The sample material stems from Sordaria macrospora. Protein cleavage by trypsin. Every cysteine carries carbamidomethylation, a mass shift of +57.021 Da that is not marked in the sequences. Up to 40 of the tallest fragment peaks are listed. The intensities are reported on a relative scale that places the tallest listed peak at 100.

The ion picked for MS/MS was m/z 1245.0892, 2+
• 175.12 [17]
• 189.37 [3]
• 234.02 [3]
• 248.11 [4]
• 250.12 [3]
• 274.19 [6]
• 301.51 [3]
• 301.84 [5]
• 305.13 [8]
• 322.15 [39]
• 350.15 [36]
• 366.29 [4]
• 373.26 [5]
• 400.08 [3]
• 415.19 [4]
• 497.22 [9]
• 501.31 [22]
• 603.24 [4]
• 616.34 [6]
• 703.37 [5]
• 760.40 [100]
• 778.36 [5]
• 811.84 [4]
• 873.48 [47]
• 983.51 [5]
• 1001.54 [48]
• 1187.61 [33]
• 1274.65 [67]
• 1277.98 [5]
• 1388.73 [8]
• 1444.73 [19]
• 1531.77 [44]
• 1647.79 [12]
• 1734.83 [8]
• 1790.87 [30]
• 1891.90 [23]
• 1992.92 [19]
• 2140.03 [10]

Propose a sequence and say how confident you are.
1. WYFTTGSDSGLSWQIGSDQVVR (high, 99%)

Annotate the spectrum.
175.12 -> y1, 274.19 -> y2, 373.26 -> y3, 501.31 -> y4, 616.34 -> y5, 703.37 -> y6, 760.40 -> y7, 873.48 -> y8, 1001.54 -> y9, 1187.61 -> y10, 1274.65 -> y11, 1531.77 -> y14, 1790.87 -> y17, 1891.90 -> y18, 2140.03 -> y20, 350.15 -> b2, 497.22 -> b3, 322.15 -> a2